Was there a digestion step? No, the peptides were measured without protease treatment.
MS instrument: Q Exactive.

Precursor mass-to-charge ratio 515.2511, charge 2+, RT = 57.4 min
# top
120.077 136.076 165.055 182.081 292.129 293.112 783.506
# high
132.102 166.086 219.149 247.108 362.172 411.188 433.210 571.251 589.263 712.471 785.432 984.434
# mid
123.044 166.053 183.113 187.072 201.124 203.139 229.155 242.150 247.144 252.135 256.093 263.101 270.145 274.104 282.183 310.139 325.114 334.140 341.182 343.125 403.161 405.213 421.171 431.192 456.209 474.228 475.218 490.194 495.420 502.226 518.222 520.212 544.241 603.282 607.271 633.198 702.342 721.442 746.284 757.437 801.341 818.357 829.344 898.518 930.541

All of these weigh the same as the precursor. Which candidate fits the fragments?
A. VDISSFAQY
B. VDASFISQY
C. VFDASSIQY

VFDASSIQY, candidate C. Matched fragment ions of the b and y series: 2 for A, 2 for B and 6 for C.

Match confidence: high
Ions assigned: 136.076 (imm Y); 182.081 (y1); 219.149 (a2); 247.144 (b2); 256.093 (internal DAS-H2O); 274.104 (internal DAS); 292.129 (y2-H2O); 293.112 (y2-NH3); 310.139 (y2); 334.140 (internal FDA); 362.172 (b3); 405.213 (y3-H2O); 421.171 (internal FDAS); 433.210 (b4); 502.226 (b5-H2O); 589.263 (b6-H2O); 607.271 (b6); 702.342 (b7-H2O)